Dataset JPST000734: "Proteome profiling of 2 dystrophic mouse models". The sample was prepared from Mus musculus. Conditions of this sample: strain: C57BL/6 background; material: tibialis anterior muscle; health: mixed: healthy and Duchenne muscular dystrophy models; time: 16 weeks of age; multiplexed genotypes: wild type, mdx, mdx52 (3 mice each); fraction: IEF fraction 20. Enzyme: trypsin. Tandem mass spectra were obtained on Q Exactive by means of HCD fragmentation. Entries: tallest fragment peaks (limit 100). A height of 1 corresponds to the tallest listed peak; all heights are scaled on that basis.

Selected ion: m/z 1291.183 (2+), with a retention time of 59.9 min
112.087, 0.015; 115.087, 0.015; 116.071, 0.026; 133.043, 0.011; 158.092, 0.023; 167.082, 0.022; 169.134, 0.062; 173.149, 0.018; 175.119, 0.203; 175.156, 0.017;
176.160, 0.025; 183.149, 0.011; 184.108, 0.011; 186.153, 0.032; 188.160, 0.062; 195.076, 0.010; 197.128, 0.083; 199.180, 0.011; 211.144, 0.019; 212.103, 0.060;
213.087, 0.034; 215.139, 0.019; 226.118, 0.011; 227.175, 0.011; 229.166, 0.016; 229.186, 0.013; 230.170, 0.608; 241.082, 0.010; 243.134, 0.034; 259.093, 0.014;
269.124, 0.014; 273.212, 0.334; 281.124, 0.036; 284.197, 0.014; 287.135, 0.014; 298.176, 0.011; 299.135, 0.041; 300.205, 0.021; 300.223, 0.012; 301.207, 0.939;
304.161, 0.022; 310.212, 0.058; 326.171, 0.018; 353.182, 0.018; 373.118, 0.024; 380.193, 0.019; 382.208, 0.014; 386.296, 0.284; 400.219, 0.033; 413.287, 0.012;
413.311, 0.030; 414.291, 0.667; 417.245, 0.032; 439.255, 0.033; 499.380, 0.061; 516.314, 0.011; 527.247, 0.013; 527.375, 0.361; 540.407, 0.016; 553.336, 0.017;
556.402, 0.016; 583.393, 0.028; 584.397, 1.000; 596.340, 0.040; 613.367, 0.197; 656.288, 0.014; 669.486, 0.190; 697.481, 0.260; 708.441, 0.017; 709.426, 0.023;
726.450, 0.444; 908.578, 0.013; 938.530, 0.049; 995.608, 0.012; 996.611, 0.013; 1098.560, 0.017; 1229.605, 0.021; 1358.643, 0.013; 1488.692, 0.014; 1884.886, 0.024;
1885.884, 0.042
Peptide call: [TMT6plex]-AILGLPNSVEEMC[Carbamidomethyl]PDIPVLER
Chance of being right: 99%
Mods: a TMT 6/10/11-plex tag on the N-terminus and carbamidomethylation on C13
Elemental formula: C110[13C]4H190N27[15N]O35S2
Monoisotopic mass: 2580.3494 Da
Explained intensity: 93%
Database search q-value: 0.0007
From protein: Ryanodine receptor 1 (Ryr1, E9PZQ0)
Protein positions: 3229-3249
Species: Mus musculus
Precursor neutral mass: 2580.351 Da
Residues the ladder does not order: P6-N7, V9-E10, P14-D15
Interpreted peaks: 112.087 Imm-R-NH3, 133.043 Imm-C(cam), 158.092 y1-NH3, 169.134 internal PV-CO, 175.119 y1, 183.149 internal LP-CO, 184.108 internal PN-CO, 197.128 internal PV, 199.180 internal IL-CO, 211.144 internal LP, 212.103 internal PN, 213.087 internal PD, 215.139 internal LE-CO, 227.175 internal IL, 230.170 tag ion, 241.082 internal EE-H2O, 243.134 internal LE, 259.093 internal EE, 273.212 a1, 281.124 internal PNS-H2O, 284.197 internal ILG, 287.135 y2-NH3, 299.135 internal PNS, 301.207 b1, 304.161 y2, 310.212 internal IPV, 326.171 internal PDI, 373.118 internal C[Carbamidomethyl]PD, 382.208 internal GLPN, 386.296 a2, 400.219 y3-NH3, 414.291 b2, 417.245 y3, 439.255 internal PVLE, 499.380 a3, 516.314 y4, 527.247 internal PNSVE, 527.375 b3, 556.402 a4, 584.397 b4, 596.340 y5-NH3, 613.367 y5, 656.288 internal PNSVEE, 669.486 a5, 697.481 b5, 708.441 y6-H2O, 709.426 y6-NH3, 726.450 y6, 908.578 b7, 938.530 y8, 995.608 b8, 996.611 b8 M+1, 1098.560 y9, 1229.605 y10, 1358.643 y11, 1884.886 y16, 1885.884 y16 M+1